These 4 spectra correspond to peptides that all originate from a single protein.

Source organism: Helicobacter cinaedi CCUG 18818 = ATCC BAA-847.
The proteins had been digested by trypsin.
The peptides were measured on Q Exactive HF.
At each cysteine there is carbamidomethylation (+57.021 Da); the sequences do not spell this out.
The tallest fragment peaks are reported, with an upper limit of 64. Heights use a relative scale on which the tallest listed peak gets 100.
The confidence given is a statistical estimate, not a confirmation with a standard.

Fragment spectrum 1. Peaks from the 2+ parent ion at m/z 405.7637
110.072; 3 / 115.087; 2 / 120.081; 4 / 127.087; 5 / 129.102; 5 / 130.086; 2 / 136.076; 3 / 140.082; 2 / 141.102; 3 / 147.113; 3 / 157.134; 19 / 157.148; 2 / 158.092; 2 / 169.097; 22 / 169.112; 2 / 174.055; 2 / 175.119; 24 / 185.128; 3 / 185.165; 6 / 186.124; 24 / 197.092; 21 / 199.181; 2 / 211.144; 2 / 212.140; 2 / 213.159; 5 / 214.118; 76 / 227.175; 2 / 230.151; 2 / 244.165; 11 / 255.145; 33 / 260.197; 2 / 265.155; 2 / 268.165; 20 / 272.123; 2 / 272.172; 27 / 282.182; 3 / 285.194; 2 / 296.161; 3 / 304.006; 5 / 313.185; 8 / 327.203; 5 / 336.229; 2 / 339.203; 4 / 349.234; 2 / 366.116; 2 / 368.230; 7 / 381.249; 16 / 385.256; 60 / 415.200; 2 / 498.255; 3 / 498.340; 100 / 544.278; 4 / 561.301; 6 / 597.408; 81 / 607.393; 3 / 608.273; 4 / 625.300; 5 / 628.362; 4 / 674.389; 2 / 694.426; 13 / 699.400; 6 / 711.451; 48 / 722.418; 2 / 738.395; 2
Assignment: VNVILPR
P(correct): 0.99
Identified fragments:
* 158.092 = y1-NH3
* 175.119 = y1
* 185.165 = internal VI-CO
* 186.124 = a2
* 197.092 = b2-NH3
* 199.181 = internal IL-CO
* 211.144 = internal LP
* 213.159 = internal VI
* 214.118 = b2
* 227.175 = internal IL
* 255.145 = y2-NH3
* 272.172 = y2
* 285.194 = a3
* 296.161 = b3-NH3
* 313.185 = b3
* 327.203 = internal NVI
* 368.230 = y3-NH3
* 385.256 = y3
* 498.340 = y4
* 597.408 = y5
* 694.426 = y6-NH3
* 711.451 = y6

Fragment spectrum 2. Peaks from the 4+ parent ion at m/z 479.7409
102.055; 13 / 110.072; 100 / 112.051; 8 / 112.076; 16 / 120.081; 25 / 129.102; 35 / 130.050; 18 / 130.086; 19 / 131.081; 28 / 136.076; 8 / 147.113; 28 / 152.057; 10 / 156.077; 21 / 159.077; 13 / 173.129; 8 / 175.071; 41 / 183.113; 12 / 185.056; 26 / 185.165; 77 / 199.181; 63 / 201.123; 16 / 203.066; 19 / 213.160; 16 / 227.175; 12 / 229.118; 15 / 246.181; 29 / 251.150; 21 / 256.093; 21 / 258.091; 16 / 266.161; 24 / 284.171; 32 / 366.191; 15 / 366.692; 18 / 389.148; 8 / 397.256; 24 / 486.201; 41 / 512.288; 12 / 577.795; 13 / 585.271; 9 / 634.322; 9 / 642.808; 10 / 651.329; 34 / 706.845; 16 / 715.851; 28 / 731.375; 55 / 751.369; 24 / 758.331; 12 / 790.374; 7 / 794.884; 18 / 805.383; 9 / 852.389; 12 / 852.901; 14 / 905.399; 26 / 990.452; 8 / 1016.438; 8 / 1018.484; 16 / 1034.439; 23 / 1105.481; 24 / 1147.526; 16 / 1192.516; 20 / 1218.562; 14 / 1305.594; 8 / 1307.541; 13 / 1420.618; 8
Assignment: VLDSAEFIREEDDLHK
P(correct): 0.99
Identified fragments:
* 102.055 = Imm-E
* 110.072 = Imm-H
* 120.081 = Imm-F
* 129.102 = y1-H2O
* 130.086 = y1-NH3
* 147.113 = y1
* 185.165 = a2
* 213.160 = b2
* 266.161 = y2-H2O
* 284.171 = y2
* 397.256 = y3
* 512.288 = y4
* 577.795 = y9²⁺
* 642.808 = y10-NH3²⁺
* 651.329 = y10²⁺
* 706.845 = y11-H2O²⁺
* 715.851 = y11²⁺
* 751.369 = y12²⁺
* 794.884 = y13²⁺
* 852.389 = y14²⁺

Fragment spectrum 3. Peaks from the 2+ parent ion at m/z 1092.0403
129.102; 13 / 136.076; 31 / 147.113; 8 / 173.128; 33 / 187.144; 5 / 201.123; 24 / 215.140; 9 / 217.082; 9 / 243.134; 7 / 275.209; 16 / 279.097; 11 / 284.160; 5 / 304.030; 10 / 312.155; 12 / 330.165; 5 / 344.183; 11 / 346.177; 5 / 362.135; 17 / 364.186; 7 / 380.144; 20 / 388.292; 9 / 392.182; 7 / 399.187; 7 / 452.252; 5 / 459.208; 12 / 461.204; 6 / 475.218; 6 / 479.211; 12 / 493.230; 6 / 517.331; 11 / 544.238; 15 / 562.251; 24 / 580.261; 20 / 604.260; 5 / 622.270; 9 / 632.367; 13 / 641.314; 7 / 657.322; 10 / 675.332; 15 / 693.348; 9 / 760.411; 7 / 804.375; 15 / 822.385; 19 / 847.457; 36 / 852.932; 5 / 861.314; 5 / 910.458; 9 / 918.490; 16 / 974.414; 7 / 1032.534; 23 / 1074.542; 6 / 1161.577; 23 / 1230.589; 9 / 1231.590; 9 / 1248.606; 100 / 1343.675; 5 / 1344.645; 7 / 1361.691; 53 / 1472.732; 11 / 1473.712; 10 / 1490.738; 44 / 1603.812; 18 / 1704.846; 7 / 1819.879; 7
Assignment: SLYDTLEISENASQDEIKK
P(correct): 0.99
Identified fragments:
* 129.102 = y1-H2O
* 136.076 = Imm-Y
* 147.113 = y1
* 173.128 = a2
* 187.144 = internal TL-CO
* 201.123 = b2
* 215.140 = internal TL
* 217.082 = internal DT
* 243.134 = internal LE
* 275.209 = y2
* 279.097 = internal YD
* 312.155 = internal DTL-H2O
* 330.165 = internal DTL
* 344.183 = internal TLE
* 346.177 = b3-H2O
* 362.135 = internal YDT-H2O
* 364.186 = b3
* 380.144 = internal YDT
* 388.292 = y3
* 392.182 = internal LYD
* 459.208 = internal DTLE
* 461.204 = b4-H2O
* 479.211 = b4
* 493.230 = internal LYDT
* 517.331 = y4
* 562.251 = b5-H2O
* 580.261 = b5
* 632.367 = y5
* 675.332 = b6-H2O
* 693.348 = b6
* 760.411 = y6
* 804.375 = b7-H2O
* 822.385 = b7
* 847.457 = y7
* 852.932 = y15²⁺
* 910.458 = y16²⁺
* 918.490 = y8
* 1032.534 = y9
* 1161.577 = y10
* 1230.589 = y11-H2O
* 1231.590 = y11-NH3
* 1248.606 = y11
* 1343.675 = y12-H2O
* 1344.645 = y12-NH3
* 1361.691 = y12
* 1472.732 = y13-H2O
* 1473.712 = y13-NH3
* 1490.738 = y13
* 1603.812 = y14
* 1704.846 = y15
* 1819.879 = y16

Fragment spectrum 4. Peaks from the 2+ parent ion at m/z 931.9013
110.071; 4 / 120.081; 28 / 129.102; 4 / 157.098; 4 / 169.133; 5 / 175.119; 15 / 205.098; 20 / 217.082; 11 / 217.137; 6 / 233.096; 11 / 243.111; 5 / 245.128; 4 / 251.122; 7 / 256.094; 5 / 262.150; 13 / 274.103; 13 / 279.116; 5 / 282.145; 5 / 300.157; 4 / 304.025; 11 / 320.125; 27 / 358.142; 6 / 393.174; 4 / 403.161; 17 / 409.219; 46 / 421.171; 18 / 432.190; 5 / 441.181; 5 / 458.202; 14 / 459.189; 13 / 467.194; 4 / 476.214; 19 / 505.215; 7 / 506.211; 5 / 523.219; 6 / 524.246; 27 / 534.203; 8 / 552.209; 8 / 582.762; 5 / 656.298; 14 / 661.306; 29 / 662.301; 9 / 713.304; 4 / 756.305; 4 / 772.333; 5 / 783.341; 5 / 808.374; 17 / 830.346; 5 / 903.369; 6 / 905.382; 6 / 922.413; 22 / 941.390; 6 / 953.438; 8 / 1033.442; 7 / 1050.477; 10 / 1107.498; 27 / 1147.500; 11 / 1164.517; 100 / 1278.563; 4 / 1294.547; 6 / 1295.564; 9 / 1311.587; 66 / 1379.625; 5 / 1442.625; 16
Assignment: FGDTMFGGQNFHDFSR
P(correct): 0.99
Identified fragments:
* 110.071 = Imm-H
* 120.081 = Imm-F
* 175.119 = y1
* 205.098 = b2
* 217.082 = internal DT
* 233.096 = internal TM
* 243.111 = internal QN
* 245.128 = y2-NH3
* 251.122 = internal MF-CO
* 256.094 = internal GDT-H2O
* 262.150 = y2
* 274.103 = internal GDT
* 279.116 = internal MF
* 320.125 = b3
* 393.174 = a4
* 403.161 = b4-H2O
* 409.219 = y3
* 421.171 = b4
* 524.246 = y4
* 534.203 = b5-H2O
* 552.209 = b5
* 582.762 = y10²⁺
* 656.298 = y11²⁺
* 661.306 = y5
* 713.304 = y12-NH3²⁺
* 756.305 = b7
* 772.333 = y13²⁺
* 808.374 = y6
* 905.382 = y7-NH3
* 922.413 = y7
* 941.390 = b9
* 1033.442 = y8-NH3
* 1050.477 = y8
* 1107.498 = y9
* 1147.500 = y10-NH3
* 1164.517 = y10
* 1294.547 = y11-NH3
* 1311.587 = y11
* 1442.625 = y12

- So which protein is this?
  Co-chaperone-curved DNA binding protein (cbpA, A0AAI8MLQ7).

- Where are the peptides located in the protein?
  SLYDTLEISENASQDEIKK (4-22), FGDTMFGGQNFHDFSR (67-82), VLDSAEFIREEDDLHK (200-215), VNVILPR (275-281).

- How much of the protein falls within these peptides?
  58 of 298 residues, which is 19%.